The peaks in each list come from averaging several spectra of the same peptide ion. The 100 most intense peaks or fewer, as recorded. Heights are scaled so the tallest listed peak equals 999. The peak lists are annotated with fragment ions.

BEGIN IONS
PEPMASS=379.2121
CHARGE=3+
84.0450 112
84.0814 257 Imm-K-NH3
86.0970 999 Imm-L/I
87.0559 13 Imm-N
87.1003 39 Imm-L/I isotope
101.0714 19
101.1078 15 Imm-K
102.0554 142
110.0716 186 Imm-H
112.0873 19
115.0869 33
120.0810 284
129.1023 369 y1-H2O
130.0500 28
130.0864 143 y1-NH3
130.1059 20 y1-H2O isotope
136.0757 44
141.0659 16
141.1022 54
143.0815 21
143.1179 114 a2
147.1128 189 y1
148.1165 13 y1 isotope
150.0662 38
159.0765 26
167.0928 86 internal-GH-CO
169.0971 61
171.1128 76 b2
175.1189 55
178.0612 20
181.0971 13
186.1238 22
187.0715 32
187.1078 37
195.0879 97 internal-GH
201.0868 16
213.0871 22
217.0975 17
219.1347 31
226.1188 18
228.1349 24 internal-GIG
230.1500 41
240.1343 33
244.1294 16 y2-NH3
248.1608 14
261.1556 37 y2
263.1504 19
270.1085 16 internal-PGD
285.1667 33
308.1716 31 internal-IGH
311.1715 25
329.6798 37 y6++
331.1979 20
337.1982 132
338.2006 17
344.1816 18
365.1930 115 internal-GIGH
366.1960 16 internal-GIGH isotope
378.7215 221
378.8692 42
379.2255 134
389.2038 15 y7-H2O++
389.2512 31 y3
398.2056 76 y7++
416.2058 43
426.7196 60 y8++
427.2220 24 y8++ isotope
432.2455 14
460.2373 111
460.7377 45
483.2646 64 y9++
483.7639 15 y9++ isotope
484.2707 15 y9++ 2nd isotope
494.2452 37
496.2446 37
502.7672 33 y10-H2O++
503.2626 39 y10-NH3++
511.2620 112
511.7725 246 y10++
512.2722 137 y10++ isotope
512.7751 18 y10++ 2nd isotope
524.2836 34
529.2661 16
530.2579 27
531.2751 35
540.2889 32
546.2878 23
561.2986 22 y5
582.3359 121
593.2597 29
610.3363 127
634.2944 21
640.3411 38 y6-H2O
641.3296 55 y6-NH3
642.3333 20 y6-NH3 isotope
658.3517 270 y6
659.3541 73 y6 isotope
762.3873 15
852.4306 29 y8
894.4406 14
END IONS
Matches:
* IGIGHPGDKNK - 99%
Chemical formula: C49H82N16O15
Protein match: Peptidyl-tRNA hydrolase (pth, P0A7D1)
Protein positions: 135-145

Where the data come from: The sample was prepared from Escherichia coli. Tandem mass spectra were obtained by HCD.